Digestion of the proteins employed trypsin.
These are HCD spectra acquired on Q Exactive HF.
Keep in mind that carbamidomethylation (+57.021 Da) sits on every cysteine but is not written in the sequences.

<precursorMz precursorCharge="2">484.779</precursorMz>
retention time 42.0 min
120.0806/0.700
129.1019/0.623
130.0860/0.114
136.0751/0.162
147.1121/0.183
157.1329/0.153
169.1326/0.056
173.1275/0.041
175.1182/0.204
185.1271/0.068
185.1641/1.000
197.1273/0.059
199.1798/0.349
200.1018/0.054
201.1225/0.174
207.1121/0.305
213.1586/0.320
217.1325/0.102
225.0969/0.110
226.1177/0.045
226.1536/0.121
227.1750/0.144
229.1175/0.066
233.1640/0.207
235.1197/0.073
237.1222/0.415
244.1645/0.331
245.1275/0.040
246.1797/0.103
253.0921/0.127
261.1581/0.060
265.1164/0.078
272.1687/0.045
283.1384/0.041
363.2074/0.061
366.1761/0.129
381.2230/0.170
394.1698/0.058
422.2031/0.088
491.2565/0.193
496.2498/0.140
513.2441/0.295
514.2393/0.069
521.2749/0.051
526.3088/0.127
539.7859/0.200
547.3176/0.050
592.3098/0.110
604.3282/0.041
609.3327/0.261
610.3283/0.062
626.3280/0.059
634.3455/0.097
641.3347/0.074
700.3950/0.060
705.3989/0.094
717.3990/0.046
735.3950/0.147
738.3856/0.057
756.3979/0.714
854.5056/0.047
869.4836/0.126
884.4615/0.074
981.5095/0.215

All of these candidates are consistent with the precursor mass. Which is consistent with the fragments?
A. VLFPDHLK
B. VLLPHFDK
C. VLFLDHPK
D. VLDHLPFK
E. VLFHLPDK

VLFLDHPK, option C. Matched b and y ions per candidate: 5 for A, 4 for B, 8 for C, 4 for D and 5 for E.

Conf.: confident, 99%
Assigned peaks: immonium F 120.0806, y1-H2O 129.1019, y1-NH3 130.0860, y1 147.1121, a2 185.1641, internal LD-CO 201.1225, b2 213.1586, internal DH-CO 225.0969, y2-H2O 226.1536, internal LD 229.1175, internal LF-CO 233.1640, internal HP 235.1197, y2 244.1645, internal DH 253.0921, internal LF 261.1581, internal LDH 366.1761, y3 381.2230, y4 496.2498, internal FLDH 513.2441, y5-NH3 592.3098, y5 609.3327, y6-H2O 738.3856, y6 756.3979, y7 869.4836